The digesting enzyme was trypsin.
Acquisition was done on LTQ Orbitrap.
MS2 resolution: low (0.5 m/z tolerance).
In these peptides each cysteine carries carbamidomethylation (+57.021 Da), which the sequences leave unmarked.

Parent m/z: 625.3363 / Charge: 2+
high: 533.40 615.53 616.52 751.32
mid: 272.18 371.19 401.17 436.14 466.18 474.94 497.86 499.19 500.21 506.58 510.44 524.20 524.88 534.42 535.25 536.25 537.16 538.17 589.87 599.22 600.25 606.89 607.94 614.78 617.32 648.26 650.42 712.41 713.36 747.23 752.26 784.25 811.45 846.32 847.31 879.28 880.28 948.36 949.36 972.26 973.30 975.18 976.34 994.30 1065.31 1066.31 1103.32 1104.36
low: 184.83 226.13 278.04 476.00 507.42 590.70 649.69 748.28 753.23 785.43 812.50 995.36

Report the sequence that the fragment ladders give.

The precursor at m/z 625.3363 with charge 2+ has a neutral mass of 1248.658 Da.

y series, read from the C-terminus, beginning at water plus a proton (19.018):
y2 278.04: +259.02 = a gap (could be C(+57.02) + V, or K/Q + M, in either order)
y4 466.18: +188.14 = a gap (could be G + M, or S + T, in either order)
y5 537.16: +70.98 = A
y6 650.42: +113.26 = L/I
y7 751.32: +100.90 = T
y8 879.28: +127.96 = K/Q
y9 994.30: +115.02 = D
y10 1065.31: +71.01 = A
Taking the last y ion from MH+ leaves 184.36 = a gap (could be A + L/I, or P + S, in either order)

The b series goes from the N-terminus, and its starting value is a proton (1.007):
b2 184.83: +183.82 = a gap (could be A + L/I, or P + S, in either order)
b(n) 371.19: +186.36 = a gap (could be W, or A + D, or E + G, or S + V, in either order)
b(n) 499.19: +128.00 = K/Q
b(n) 600.25: +101.06 = T
b(n) 784.25: +184.00 = a gap (could be A + L/I, or P + S, in either order)
b(n) 972.26: +188.01 = a gap (could be G + M, or S + T, in either order)
b(n) 1103.32: +131.06 = M
What remains between the final b ion and the whole peptide (MH+, less water)? 128.33 = K/Q

So far the sequence reads <gap 183.82>AD(K/Q)TLA<gap 188.01>M(K/Q), with masses in place of the unread parts. L = Leu or Ile.

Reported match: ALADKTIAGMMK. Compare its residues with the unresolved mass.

AL accounts for the 183.82 gap (calc. 184.121).
GM accounts for the 188.01 gap (calc. 188.062).
Its calculated mass is 1248.657 Da, and the precursor gives 1248.658.

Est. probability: 99%
Interpreted peaks: 184.83: b2 | 278.04: y2 | 371.19: b4 | 466.18: y4 | 497.86: y9(2+) | 499.19: b5 | 533.40: y10(2+) | 537.16: y5 | 538.17: y5 iso1 | 589.87: y11(2+) | 600.25: b6 | 616.52: prec-H2O(2+) | 650.42: y6 | 751.32: y7 | 752.26: y7 iso1 | 784.25: b8 | 785.43: b8 iso1 | 879.28: y8 | 880.28: y8 iso1 | 972.26: b10 | 973.30: b10 iso1 | 994.30: y9 | 995.36: y9 iso1 | 1065.31: y10 | 1066.31: y10 iso1 | 1103.32: b11 | 1104.36: b11 iso1